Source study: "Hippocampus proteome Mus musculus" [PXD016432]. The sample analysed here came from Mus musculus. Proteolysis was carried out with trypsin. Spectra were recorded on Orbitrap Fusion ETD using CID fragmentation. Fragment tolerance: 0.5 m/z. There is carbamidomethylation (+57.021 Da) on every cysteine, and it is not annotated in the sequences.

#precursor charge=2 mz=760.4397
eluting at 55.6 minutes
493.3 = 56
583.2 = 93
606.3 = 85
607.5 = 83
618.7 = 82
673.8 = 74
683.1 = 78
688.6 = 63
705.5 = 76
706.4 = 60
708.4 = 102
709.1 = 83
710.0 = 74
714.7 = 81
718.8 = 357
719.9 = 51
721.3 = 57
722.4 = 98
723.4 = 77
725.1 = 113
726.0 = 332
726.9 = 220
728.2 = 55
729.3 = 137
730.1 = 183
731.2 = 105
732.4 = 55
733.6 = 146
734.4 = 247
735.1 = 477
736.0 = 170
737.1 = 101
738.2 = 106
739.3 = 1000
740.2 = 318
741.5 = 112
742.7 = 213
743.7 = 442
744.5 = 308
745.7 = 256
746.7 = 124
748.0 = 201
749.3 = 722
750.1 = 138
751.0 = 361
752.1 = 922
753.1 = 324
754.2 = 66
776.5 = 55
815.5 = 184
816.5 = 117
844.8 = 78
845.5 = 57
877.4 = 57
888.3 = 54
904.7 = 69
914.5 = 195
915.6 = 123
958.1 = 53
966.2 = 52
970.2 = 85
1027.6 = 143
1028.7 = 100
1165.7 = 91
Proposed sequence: (+43.01)-LQAHLVAQTNLLR
Match confidence: fair, 75%
Precursor neutral mass: 1518.865 Da
Peak annotations: [(493.3, "b4"), (583.2, "y10 2+"), (606.3, "b5"), (618.7, "y11 2+"), (688.6, "b6-NH3"), (705.5, "b6"), (744.5, "y6"), (751.0, "parent-H2O 2+"), (776.5, "b7"), (815.5, "y7"), (816.5, "y7 isotope"), (914.5, "y8"), (915.6, "y8 isotope"), (1027.6, "y9"), (1028.7, "y9 isotope")]